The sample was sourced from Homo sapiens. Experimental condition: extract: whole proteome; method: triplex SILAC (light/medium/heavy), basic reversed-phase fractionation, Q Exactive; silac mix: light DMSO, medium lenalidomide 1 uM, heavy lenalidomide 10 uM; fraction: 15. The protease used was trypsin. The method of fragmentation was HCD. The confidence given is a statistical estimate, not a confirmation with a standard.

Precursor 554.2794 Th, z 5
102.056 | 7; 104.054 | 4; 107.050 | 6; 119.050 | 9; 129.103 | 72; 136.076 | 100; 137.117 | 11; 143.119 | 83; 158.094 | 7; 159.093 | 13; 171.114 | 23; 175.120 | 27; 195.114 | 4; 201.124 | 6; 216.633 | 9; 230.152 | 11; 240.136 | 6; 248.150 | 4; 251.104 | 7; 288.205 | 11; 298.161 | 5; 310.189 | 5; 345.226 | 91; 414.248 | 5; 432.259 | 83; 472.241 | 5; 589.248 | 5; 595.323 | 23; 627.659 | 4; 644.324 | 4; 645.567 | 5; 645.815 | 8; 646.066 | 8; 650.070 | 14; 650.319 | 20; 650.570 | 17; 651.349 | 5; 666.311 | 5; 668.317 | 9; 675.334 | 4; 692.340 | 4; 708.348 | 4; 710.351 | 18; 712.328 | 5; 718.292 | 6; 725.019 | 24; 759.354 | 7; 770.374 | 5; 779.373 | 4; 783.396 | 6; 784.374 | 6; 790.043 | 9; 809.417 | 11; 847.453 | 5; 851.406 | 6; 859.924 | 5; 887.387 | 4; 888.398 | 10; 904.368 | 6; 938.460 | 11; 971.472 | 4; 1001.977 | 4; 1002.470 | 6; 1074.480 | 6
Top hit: AVTKDEDEWKELEQKEVDYSGLR, high
PTMs: none | Molecular formula: C120H187N31O44 | Theoretical neutral mass: 2766.3348 Da | From protein: Protein CDV3 homolog (CDV3, Q9UKY7) | Protein positions: 77-99 | Neutral mass: 2766.361 Da
Matched peaks: imm(E) (102.06) | imm(Y) (136.08) | a2 (143.12) | y1-NH3 (158.09) | imm(W) (159.09) | b2 (171.11) | y1 (175.12) | int. VT (201.12) | y4 2+ (216.63) | int. TK (230.15) | int. YS (251.10) | y2 (288.21) | y3 (345.23) | y4-H2O (414.25) | y4 (432.26) | int. KEVD (472.24) | y5 (595.32) | b6 (644.32) | b11 2+ (666.31) | y6-H2O (692.34) | y6 (710.35) | b18 3+ (725.02) | b7 (759.35) | b19 3+ (779.37) | y13 2+ (783.40) | y19 3+ (790.04) | y7 (809.42) | y14 2+ (847.45) | b14 2+ (851.41) | b8 (888.40) | y8 (938.46) | b9 (1074.48)